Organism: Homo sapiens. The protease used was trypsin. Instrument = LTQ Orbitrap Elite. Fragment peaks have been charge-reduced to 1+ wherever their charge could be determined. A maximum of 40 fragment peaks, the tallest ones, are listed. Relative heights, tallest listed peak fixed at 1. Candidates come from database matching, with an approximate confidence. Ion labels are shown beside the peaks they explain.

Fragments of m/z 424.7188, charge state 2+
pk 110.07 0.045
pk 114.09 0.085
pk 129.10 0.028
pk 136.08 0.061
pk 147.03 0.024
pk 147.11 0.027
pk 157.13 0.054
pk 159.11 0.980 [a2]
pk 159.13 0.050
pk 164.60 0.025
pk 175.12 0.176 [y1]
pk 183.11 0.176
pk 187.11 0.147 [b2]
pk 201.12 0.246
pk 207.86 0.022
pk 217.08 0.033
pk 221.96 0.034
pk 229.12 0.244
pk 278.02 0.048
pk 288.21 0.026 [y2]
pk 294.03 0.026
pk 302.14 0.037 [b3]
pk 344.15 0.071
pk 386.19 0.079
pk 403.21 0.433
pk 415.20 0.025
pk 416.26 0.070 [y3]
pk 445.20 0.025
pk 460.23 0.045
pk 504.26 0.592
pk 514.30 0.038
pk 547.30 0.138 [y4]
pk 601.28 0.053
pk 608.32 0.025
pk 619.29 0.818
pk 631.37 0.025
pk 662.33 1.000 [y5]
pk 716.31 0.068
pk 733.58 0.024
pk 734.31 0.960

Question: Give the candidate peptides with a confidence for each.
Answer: SVDMQLR
P(correct): 98%

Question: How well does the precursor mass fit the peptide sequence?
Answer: Computed m/z 424.7184, giving +1.0 ppm error.

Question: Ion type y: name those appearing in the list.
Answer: y1, y2, y3, y4 and y5.

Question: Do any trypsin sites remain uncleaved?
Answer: None were missed.

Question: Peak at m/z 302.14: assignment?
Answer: The identity of the m/z 302.14 peak is b3: the first 3 residues (SVD), charge 1+.